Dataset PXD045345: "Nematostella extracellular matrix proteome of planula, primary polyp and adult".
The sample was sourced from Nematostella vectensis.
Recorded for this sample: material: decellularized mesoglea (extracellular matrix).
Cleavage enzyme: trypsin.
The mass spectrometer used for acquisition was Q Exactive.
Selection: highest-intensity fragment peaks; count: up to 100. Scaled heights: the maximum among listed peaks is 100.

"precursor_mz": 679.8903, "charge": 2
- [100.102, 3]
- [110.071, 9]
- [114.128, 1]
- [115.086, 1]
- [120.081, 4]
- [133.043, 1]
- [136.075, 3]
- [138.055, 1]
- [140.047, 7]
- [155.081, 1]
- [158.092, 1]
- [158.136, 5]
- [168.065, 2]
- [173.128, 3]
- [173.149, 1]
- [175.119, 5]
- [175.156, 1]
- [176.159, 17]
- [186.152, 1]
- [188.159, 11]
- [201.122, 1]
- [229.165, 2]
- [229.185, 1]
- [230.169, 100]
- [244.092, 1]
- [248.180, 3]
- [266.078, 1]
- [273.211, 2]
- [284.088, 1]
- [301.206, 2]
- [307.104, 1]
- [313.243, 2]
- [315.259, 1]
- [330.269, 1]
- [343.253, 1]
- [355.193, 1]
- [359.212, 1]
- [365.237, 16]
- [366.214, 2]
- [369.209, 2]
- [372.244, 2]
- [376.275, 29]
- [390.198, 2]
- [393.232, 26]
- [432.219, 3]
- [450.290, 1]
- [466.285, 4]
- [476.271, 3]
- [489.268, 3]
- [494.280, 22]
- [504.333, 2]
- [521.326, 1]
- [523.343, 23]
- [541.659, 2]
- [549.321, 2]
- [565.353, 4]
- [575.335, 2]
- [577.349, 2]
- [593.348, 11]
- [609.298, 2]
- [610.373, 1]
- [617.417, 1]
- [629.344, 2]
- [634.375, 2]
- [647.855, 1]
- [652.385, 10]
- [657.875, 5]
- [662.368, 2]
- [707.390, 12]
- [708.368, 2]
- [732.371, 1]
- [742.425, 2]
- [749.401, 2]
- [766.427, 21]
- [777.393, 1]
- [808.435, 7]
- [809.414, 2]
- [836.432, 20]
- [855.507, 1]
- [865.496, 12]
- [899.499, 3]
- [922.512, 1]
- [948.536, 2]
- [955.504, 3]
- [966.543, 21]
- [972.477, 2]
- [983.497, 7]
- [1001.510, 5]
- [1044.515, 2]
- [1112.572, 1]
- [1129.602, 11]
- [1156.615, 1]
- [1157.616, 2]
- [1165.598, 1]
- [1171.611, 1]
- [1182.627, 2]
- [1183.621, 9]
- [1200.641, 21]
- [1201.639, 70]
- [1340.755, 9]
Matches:
  [+229.1629]-YTVNEFK[+229.1629] (0.99)
Intensity explained: 56%
Backbone bonds with an ion: 6 of 6
Protein: Isocitrate dehydrogenase [NADP] (NEMVEDRAFT_v1g185113, A7S378)
Location: 166-172
Organism: Nematostella vectensis
Precursor neutral mass: 1357.766 Da
Peak identities:
imm F	120.081
imm Y	136.075
intact tag	230.169
a1	365.237
y1	376.275
b1	393.232
a2	466.285
b2-H2O	476.271
b2	494.280
y2	523.343
a3	565.353
b3-H2O	575.335
b3	593.348
y3-H2O	634.375
y3	652.385
b4	707.390
y4-NH3	749.401
y4	766.427
a5	808.435
b5	836.432
y5	865.496
y6-H2O	948.536
a6	955.504
y6	966.543
b6	983.497